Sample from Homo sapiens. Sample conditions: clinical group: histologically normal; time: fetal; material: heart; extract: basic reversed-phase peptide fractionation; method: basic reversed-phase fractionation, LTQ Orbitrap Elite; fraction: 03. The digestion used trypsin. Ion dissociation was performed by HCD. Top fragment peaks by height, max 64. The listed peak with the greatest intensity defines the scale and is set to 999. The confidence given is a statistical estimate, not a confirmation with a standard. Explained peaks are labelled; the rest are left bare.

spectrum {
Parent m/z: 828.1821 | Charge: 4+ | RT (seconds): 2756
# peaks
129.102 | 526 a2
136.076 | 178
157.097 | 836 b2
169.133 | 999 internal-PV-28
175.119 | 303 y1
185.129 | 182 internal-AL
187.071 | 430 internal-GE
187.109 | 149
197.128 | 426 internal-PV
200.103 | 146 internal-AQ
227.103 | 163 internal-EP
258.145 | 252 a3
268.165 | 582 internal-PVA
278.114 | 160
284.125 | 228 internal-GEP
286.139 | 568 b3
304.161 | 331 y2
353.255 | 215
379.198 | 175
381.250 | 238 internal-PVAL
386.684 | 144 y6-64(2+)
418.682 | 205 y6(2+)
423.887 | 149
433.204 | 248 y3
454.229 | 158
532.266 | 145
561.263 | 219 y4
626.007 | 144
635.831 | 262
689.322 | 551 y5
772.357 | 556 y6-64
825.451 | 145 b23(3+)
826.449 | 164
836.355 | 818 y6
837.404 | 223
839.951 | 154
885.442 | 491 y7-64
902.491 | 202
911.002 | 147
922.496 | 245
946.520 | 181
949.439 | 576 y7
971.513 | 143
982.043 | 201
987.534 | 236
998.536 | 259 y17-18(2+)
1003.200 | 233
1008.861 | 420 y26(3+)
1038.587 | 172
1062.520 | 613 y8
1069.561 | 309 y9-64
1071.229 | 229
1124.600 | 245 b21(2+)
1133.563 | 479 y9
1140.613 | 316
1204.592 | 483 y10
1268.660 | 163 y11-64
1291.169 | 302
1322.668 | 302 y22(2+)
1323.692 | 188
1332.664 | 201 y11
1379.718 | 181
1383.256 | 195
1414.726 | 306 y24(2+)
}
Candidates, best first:
1. VGEPVALSEEERLKLAQQQAALLM[Oxidation]QQEER (0.99)
Molecular formula: C140H237N41O49S; Matched intensity: 72%; Cleavages seen: 15 of 28; Protein's organism: Homo sapiens; Observed mass: 3308.699 Da; Order not fixed by the main ion series: V1-G2, P4-V5, A6-L7, S8-Q18